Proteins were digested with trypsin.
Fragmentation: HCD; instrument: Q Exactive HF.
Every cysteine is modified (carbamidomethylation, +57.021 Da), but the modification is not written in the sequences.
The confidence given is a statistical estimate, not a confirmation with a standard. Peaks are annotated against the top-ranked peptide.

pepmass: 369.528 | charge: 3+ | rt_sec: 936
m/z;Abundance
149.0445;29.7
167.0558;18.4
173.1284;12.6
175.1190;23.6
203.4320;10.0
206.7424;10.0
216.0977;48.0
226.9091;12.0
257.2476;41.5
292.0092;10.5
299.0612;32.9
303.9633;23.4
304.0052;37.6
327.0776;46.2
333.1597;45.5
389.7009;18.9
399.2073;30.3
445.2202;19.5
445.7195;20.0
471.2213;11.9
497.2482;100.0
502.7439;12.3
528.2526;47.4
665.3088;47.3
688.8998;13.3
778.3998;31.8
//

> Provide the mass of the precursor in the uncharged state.
Result 1105.562 Da; calc: (m/z − 1.00728) × 3.

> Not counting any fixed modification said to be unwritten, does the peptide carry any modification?
None to report.

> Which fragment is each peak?
175.1190 (y1); 399.2073 (y3); 528.2526 (y4); 665.3088 (y5); 333.1597 (y5²⁺); 778.3998 (y6); 389.7009 (y6²⁺); 497.2482 (y8²⁺); 445.2202 (y7-NH3²⁺); 173.1284 (a2); 216.0977 (SQ internal); 445.7195 (y7-NH3²⁺+i)

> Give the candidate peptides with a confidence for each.
LSQLHESHR [high, 99%]